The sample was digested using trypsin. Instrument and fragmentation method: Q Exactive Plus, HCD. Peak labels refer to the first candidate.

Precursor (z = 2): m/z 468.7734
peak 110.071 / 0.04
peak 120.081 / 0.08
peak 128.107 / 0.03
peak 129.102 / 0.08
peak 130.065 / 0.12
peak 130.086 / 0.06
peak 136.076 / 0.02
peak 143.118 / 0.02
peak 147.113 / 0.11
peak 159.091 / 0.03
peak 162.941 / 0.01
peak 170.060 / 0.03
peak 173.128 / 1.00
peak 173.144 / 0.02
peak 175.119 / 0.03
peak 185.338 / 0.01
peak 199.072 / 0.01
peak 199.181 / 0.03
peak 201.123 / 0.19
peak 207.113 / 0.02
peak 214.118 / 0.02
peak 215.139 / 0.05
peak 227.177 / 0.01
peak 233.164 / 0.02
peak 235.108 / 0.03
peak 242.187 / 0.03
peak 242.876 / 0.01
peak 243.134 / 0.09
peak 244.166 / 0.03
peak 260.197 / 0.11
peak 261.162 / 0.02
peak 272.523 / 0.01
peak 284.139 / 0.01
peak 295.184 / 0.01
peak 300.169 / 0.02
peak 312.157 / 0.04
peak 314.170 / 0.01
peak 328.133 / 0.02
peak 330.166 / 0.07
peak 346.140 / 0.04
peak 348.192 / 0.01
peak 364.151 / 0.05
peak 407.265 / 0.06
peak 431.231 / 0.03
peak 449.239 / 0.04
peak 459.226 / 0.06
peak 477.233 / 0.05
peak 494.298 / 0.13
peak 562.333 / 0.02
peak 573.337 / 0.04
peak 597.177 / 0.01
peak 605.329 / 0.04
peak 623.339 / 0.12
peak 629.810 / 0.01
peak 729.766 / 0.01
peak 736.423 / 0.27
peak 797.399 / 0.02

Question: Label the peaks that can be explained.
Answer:
147.113 → y1 +K
260.197 → y2 +L
407.265 → y3 +F
494.298 → y4 +S
623.339 → y5 +E
736.423 → y6 +L
201.123 → b2 +SL
129.102 → y1-H2O
130.086 → y1-NH3
242.187 → y2-H2O
605.329 → y5-H2O
173.128 → a2
199.181 → internal LL-CO
207.113 → internal SF-CO
215.139 → internal LE-CO
227.177 → internal LL
235.108 → internal SF
243.134 → internal LE
312.157 → internal LES-H2O
330.166 → internal LES
346.140 → internal ESF-H2O
348.192 → internal SFL
364.151 → internal ESF
477.233 → internal LESF
120.081 → immonium F

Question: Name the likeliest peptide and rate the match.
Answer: SLLESFLK
P(correct): 0.99

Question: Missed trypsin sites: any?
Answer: The peptide contains none.

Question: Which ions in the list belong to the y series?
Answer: y1, y2, y3, y4, y5 and y6.

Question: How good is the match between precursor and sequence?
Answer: The m/z calculates to 468.7737, so the error is -0.6 ppm.